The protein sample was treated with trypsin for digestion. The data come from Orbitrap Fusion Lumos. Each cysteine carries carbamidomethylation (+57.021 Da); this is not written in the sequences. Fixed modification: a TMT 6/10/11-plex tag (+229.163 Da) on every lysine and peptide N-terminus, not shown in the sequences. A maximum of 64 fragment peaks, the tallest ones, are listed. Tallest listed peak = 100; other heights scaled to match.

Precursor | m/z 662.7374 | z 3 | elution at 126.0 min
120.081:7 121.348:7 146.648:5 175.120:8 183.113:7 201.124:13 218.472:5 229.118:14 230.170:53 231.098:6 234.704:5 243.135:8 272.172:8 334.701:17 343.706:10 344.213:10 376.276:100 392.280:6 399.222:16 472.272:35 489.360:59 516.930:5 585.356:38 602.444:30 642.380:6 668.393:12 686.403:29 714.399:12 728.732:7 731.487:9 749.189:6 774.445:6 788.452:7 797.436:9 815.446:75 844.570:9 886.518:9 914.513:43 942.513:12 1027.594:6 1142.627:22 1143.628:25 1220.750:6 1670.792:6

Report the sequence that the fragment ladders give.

The 3+ precursor at m/z 662.7374 corresponds to a neutral mass of 1985.190 Da.

We read the y series from the C-terminus, starting from water plus a proton (19.018):
y1 376.276: +357.258 = K(+229.16)
y2 489.360: +113.084 = L/I
y3 602.444: +113.084 = L/I
y4 731.487: +129.043 = E
y5 844.570: +113.083 = L/I
From the end of the y ladder to the whole peptide (MH+): 1141.63 = residues left unassigned

For the b series, read from the N-terminus and start from a proton (1.007):
b1 344.213: +343.206 = N with the terminal +229.16
b2 472.272: +128.059 = Q
b3 585.356: +113.084 = L/I
b4 686.403: +101.047 = T
b5 815.446: +129.043 = E
b6 914.513: +99.067 = V
b7 1027.594: +113.081 = L/I
b8 1142.627: +115.033 = D

Matched peptide: NQITEVLDLELIK. Calculated mass: 1985.181 Da. Note that the steps do not separate L from I.

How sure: 0.99
Annotation:
| m/z | ion |
|---|---|
| 201.12 | int EV-28 |
| 229.12 | int EV |
| 230.17 | tag ion |
| 231.10 | int TE |
| 243.14 | int LE |
| 344.21 | b1 |
| 376.28 | y1 |
| 472.27 | b2 |
| 489.36 | y2 |
| 585.36 | b3 |
| 602.44 | y3 |
| 668.39 | b4-18 |
| 686.40 | b4 |
| 731.49 | y4 |
| 797.44 | b5-18 |
| 815.45 | b5 |
| 844.57 | y5 |
| 886.52 | a6 |
| 914.51 | b6 |
| 1027.59 | b7 |
| 1142.63 | b8 |
| 1143.63 | b8 M+1 |